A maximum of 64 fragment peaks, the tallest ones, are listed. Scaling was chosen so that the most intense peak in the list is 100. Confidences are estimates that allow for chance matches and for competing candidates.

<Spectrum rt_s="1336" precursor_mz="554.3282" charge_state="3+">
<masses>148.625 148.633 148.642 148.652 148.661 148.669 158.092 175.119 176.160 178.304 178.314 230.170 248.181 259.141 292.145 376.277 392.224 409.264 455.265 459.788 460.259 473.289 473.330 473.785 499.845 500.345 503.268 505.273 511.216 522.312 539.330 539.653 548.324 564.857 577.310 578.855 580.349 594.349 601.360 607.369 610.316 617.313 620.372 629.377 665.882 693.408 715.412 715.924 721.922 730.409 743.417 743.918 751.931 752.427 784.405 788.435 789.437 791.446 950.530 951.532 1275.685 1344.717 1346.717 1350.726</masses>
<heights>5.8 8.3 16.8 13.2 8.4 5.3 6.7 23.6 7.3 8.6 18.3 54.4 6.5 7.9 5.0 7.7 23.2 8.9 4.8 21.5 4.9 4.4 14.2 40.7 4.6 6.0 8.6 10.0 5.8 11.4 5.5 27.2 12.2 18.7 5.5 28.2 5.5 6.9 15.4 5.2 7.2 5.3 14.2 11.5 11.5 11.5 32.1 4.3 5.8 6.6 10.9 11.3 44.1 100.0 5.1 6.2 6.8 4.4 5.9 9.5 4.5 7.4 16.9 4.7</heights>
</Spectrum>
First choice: [TMT6plex]-TEK[TMT6plex]EPITQTR - very strong
Formula: C66[13C]8H127N17[15N]2O23 | Monoisotopic mass: 1659.9561 Da | Share of listed intensity explained: 36% | Backbone bonds with an ion: 9 of 9 | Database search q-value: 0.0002 | From protein: S-alkyl-thiohydroximate lyase SUR1 (SUR1, Q9SIV0) | Residues: 17-26 | Species: Arabidopsis thaliana | Observed mass: 1659.963 Da | Order not shown by the fragments: none
Peaks accounted for:
mz,ion
158.092,y1-NH3
175.119,y1
230.170,tag ion
259.141,y2-NH3
409.264,b3^2
460.259,b2
473.785,b4^2
505.273,y4
522.312,b5^2
548.324,parent-H2O^3
578.855,b6^2
601.360,y8^2
620.372,b7-H2O^2
629.377,b7^2
665.882,y9^2
693.408,b8^2
715.412,y6

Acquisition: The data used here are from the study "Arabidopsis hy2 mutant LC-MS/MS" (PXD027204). The specimen is from Arabidopsis thaliana. Sample details: strain: Col-4; material: seedlings; genotype: wild type; medium: half-strength Murashige and Skoog, 1% sucrose, agar; fraction: 5. Digestion protease: trypsin. The instrument was Orbitrap Fusion Lumos, and the fragmentation method was HCD.